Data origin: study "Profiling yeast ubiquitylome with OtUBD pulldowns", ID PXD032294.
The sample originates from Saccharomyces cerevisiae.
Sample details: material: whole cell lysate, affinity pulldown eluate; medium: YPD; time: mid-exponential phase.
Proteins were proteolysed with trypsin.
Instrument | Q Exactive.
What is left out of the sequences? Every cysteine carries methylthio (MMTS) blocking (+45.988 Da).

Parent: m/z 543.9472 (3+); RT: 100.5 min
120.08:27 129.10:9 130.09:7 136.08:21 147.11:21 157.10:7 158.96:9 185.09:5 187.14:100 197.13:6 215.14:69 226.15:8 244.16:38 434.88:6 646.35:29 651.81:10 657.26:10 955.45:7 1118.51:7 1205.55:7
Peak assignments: 147.11 is y1; 244.16 is y2; 646.35 is y6; 955.45 is y9; 1118.51 is y10; 1205.55 is y11; 651.81 is y12++; 215.14 is b2; 129.10 is y1-H2O; 130.09 is y1-NH3; 226.15 is y2-H2O; 197.13 is b2-H2O; 187.14 is a2; 157.10 is int PS-CO; 185.09 is int PS; 657.26 is int PSYDGH; 120.08 is immonium F; 136.08 is immonium Y
Shortlist:
  TLLPSYDGHPASFPK | 99%
PTMs: none
Elemental formula: C76H112N18O22
Calculated mass: 1628.8199 Da
Matched intensity: 96%
Species: Saccharomyces cerevisiae
Precursor neutral mass: 1628.820 Da
Specificity: one end was not made by the enzyme